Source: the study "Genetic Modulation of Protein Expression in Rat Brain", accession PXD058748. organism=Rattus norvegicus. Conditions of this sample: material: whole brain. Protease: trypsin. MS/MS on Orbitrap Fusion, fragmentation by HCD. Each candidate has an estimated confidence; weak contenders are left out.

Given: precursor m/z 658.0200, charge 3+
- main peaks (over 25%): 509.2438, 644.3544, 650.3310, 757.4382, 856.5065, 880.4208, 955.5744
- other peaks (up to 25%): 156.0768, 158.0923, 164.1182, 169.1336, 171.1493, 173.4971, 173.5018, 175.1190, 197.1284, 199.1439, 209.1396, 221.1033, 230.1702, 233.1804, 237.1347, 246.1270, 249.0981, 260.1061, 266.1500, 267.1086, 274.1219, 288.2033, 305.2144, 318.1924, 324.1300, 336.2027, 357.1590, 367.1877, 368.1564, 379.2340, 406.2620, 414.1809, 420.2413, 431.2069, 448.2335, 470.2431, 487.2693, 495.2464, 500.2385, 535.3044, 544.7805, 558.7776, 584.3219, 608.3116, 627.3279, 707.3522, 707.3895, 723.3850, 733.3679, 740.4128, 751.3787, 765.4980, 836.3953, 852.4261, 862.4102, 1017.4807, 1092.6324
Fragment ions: [(158.0923, "y1-NH3"), (169.1336, "int. PV-CO"), (171.1493, "int. VV-CO"), (175.1190, "y1"), (197.1284, "int. PV"), (199.1439, "int. VV"), (209.1396, "int. HV-CO"), (237.1347, "int. HV"), (246.1270, "int. C[Carbamidomethyl]L-CO"), (249.0981, "int. EH-H2O"), (260.1061, "int. VC[Carbamidomethyl]"), (267.1086, "int. EH"), (274.1219, "int. C[Carbamidomethyl]L"), (288.2033, "y2"), (305.2144, "whole tag"), (336.2027, "int. HVV"), (357.1590, "int. PVC[Carbamidomethyl]"), (368.1564, "int. TEH"), (406.2620, "b1"), (420.2413, "y7-NH3^2"), (431.2069, "y3-NH3"), (448.2335, "y3"), (470.2431, "int. IPVC[Carbamidomethyl]"), (500.2385, "b6-H2O^2"), (509.2438, "b6^2"), (535.3044, "b2"), (558.7776, "b7^2"), (608.3116, "b8^2"), (627.3279, "y5-NH3"), (644.3544, "y5"), (650.3310, "b3"), (723.3850, "a4"), (733.3679, "b4-H2O"), (740.4128, "y6-NH3"), (751.3787, "b4"), (757.4382, "y6"), (852.4261, "a5"), (856.5065, "y7"), (862.4102, "b5-H2O"), (880.4208, "b5"), (955.5744, "y8"), (1017.4807, "b6"), (1092.6324, "y9")]
Putative peptide: [TMTpro]-TEDTEHVVIPVC[Carbamidomethyl]LR, 99%
Modified residues: a TMTpro tag on the N-terminus and carbamidomethylation on C12
Chemical formula: C79[13C]7H143N21[15N]2O27S
Error: -1.9 ppm
Matched intensity: 89%
Organism: Rattus norvegicus
Precursor neutral mass: 1971.038 Da
Stretches of unproven order: P10-V11